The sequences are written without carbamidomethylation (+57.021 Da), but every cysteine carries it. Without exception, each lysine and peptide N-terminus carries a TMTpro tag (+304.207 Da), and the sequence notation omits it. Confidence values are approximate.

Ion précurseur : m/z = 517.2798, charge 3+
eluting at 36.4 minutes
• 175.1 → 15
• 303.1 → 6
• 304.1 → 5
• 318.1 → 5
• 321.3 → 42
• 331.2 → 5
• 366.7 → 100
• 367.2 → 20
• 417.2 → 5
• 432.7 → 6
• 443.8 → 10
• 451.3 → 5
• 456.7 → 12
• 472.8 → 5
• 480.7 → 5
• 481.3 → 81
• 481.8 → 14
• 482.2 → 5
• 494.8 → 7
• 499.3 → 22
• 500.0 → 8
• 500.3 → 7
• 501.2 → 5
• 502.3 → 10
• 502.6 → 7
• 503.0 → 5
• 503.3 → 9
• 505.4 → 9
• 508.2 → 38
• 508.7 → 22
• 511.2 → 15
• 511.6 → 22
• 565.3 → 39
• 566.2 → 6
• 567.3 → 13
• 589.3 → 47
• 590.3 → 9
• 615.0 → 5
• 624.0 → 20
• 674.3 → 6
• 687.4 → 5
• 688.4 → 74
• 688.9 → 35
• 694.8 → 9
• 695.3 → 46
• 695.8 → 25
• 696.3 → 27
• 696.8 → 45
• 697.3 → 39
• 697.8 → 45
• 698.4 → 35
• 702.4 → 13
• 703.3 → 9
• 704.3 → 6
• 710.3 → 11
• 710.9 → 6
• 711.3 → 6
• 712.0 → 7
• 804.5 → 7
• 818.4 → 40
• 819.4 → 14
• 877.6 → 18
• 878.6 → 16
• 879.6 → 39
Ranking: {"GRVDNDATLER": "confident, 99%"}
Mods: only the fixed ones; Calculated monoisotopic mass: 1548.8181 Da; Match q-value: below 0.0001
Annotation:
366.7 → b4++
481.3 → b6++
688.4 → b10++
589.3 → y5 or a3
818.4 → y7
511.6 → parent-H2O+++
624.0 → b9++
175.1 → y1
819.4 → y7 isotope
567.3 → b8++
687.4 → y6-NH3
417.2 → y3

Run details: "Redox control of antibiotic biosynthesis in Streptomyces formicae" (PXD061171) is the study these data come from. Taxon: Streptomyces formicae. The sample: material: whole-cell biomass; medium: SFM agar; time: 5 days growth. Proteins were digested with trypsin. MS instrument: Orbitrap Eclipse | fragmentation: CID. MS2 resolution: low (0.5 m/z tolerance).